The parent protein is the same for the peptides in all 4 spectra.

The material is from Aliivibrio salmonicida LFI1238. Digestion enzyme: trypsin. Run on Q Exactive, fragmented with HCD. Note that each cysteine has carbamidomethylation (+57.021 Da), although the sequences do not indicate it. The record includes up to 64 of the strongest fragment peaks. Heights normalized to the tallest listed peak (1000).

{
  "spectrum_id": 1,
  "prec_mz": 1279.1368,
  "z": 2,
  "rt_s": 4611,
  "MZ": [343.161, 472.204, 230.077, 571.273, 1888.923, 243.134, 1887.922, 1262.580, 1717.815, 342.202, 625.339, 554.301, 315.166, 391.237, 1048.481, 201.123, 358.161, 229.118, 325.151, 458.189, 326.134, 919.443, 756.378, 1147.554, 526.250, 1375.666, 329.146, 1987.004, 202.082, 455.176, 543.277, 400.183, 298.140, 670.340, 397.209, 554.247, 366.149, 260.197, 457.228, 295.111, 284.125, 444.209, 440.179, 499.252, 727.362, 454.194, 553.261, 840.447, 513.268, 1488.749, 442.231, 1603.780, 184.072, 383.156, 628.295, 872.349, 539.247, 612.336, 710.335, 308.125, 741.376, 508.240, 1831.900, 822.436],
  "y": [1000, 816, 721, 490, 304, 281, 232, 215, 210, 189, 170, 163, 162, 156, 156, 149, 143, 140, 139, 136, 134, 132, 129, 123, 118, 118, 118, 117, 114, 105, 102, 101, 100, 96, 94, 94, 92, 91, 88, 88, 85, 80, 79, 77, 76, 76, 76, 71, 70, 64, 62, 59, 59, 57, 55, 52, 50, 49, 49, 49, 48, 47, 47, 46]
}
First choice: NDIEVVGINDLIDVEYMAYMLK (99%)
Annotation: int DI-CO 201.123, a2 202.082, int DI 229.118, b2 230.077, int IE 243.134, y2 260.197, int YM 295.111, a3 315.166, b3-H2O 325.151, b3-NH3 326.134, int IEV 342.202, b3 343.161, int DIE 358.161, int YMA 366.149, y3 391.237, int GIND 400.183, a4 444.209, b4-H2O 454.194, b4-NH3 455.176, int DIEV 457.228, b4 472.204, a5 543.277, b5-H2O 553.261, b5-NH3 554.247, y4 554.301, b5 571.273, y5 625.339, b6 670.340, b7-NH3 710.335, b7 727.362, y6 756.378, b8-H2O 822.436, b8 840.447, y7 919.443, y8 1048.481, y9 1147.554, y10 1262.580, y11 1375.666, y12 1488.749, y13 1603.780, y14 1717.815, y16 1887.922, y16 M+1 1888.923, y17 1987.004

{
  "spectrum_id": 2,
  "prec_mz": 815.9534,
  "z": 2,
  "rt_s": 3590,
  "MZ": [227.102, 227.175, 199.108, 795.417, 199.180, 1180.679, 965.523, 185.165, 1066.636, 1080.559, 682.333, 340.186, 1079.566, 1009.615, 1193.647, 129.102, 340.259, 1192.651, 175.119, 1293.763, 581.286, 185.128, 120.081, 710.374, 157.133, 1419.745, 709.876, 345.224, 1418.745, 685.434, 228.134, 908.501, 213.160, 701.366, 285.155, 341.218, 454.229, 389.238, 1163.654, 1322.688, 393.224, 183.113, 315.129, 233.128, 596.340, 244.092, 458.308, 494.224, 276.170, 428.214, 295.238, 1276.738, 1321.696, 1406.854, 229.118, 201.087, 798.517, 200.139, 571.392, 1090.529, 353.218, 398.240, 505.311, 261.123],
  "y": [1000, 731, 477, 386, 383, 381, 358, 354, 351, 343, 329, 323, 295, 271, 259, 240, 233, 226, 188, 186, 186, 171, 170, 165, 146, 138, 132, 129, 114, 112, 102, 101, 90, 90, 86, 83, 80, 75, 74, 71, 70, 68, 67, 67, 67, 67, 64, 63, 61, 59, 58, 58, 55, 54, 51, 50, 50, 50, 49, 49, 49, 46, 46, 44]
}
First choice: VIPELNGLLTGMAFR (99%)
Annotation: Imm-F 120.081, y1 175.119, a2 185.165, b2 213.160, int LNG 285.155, int IPE 340.186, y3 393.224, int LNGL 398.240, int PELN 454.229, y5 581.286, y6 682.333, y13-NH3^2+ 701.366, y13^2+ 709.876, y13^2+ M+1 710.374, y7 795.417, y8 908.501, y9 965.523, y10 1079.566, y11 1192.651, y11 M+1 1193.647, y12 1321.696, y12 M+1 1322.688, y13 1418.745, y13 M+1 1419.745

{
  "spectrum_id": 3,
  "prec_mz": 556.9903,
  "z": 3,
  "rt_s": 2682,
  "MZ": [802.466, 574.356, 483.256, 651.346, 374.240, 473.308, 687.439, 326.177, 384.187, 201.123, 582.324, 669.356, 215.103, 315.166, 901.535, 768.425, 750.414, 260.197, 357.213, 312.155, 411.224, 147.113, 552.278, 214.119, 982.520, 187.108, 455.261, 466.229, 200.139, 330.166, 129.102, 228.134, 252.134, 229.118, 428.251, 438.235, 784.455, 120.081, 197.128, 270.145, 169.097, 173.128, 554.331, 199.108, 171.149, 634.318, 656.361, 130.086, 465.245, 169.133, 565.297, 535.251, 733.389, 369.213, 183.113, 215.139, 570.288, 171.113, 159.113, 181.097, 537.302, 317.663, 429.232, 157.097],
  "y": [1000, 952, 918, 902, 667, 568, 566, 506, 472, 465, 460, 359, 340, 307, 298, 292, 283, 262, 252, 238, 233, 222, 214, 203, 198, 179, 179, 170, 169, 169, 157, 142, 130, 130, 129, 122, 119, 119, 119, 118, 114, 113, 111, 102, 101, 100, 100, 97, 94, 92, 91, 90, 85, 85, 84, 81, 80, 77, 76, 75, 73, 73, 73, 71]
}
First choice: VPTANVSVVDLTVNLK (95%)
Annotation: y1-H2O 129.102, y1-NH3 130.086, y1 147.113, int VS-CO 159.113, int VS-H2O 169.097, a2 169.133, int PT-CO 171.113, int TV-CO 173.128, int PT-H2O 181.097, int TV-H2O 183.113, int VS 187.108, b2 197.128, int PT 199.108, int NL-CO 200.139, int TV 201.123, int NV 214.119, int VD 215.103, int LT 215.139, int NL 228.134, int DL 229.118, int PTA-H2O 252.134, y2 260.197, int PTA 270.145, int DLT-H2O 312.155, int TVN 315.166, int DLT 330.166, y3-NH3 357.213, b4 369.213, y3 374.240, int PTAN 384.187, int LTVN 428.251, int VDLT 429.232, a5 455.261, b5-H2O 465.245, b5-NH3 466.229, y4 473.308, b5 483.256, a6 554.331, b6-NH3 565.297, int PTANVS 570.288, y5 574.356, b6 582.324, b7-H2O 651.346, b7 669.356, y6 687.439, b8-H2O 750.414, b8 768.425, y7-H2O 784.455, y7 802.466, y8 901.535, b10 982.520

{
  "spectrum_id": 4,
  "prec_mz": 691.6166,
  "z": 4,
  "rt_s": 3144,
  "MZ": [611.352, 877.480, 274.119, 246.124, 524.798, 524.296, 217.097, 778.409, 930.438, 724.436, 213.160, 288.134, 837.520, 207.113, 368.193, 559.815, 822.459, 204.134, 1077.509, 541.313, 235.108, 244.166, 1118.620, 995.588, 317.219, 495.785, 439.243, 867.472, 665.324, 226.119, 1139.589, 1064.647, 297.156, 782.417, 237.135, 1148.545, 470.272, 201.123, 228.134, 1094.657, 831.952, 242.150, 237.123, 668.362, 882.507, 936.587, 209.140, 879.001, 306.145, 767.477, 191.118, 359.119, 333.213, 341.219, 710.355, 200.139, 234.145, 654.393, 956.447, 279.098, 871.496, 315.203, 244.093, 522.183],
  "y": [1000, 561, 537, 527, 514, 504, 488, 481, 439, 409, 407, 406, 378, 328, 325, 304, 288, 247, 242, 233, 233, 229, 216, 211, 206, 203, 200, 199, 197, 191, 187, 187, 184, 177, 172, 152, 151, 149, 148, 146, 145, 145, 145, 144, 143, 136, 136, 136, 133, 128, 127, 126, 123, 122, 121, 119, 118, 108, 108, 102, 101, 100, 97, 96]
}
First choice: LVSWYDNEIGYSNKVLDLIAHVSK (99%)
Annotation: b2 213.160, y2 234.145, y3-H2O 315.203, y3 333.213, y4 470.272, y5 541.313, y6 654.393, y7 767.477, y15^2+ 822.459, y16^2+ 879.001, y8 882.507, y9 995.588, y10 1094.657, y20^2+ 1139.589

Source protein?
Glyceraldehyde-3-phosphate dehydrogenase (gap, B6ENP0).

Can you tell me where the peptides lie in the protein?
NDIEVVGINDLIDVEYMAYMLK (25-46), VIPELNGLLTGMAFR (217-231), VPTANVSVVDLTVNLK (232-247), LVSWYDNEIGYSNKVLDLIAHVSK (307-330).

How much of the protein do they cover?
Covered residues: 77/330 (23%).